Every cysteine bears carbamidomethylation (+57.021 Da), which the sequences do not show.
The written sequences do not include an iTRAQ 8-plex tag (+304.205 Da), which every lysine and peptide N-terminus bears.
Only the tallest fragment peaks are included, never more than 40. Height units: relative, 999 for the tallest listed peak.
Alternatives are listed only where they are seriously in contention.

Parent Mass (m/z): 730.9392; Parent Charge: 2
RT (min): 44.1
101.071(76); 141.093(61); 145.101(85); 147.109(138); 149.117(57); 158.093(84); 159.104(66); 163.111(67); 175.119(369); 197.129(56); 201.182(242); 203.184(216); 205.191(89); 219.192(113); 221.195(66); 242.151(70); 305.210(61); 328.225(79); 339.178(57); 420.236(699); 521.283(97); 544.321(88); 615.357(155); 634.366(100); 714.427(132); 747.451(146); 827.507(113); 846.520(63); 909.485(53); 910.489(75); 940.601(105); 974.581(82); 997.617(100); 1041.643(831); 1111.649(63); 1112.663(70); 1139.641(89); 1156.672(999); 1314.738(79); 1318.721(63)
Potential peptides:
  N(deam)TLLVAGLQAR, near certain, 99%
Modified residues: deamidation on N1; Share of listed intensity explained: 54%; Bond coverage: 8 of 10; Source protein: Dolichyl-diphosphooligosaccharide--protein glycosyltransferase 48 kDa subunit (DDOST, A0A8C2QYS7); Protein positions: 264-274; Taxon: Capra hircus; Neutral mass: 1459.864 Da; Order not shown by the fragments: L8-A10
Peak labels: 175.119 (y1), 544.321 (y5), 615.357 (y6), 714.427 (y7), 827.507 (y8), 940.601 (y9), 1041.643 (y10), 420.236 (b1), 521.283 (b2), 634.366 (b3), 747.451 (b4), 846.520 (b5), 974.581 (b7), 158.093 (y1-NH3), 242.151 (internal LQ), 328.225 (internal TLL), 101.071 (immonium Q), 305.210 (intact tag)

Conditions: organism=Capra hircus. Conditions of this sample: strain: Anhui white goat; material: ovary; itraq mix: prepubertal and pubertal ovaries. Peptides were produced with trypsin as the protease. Data were collected on Q Exactive HF.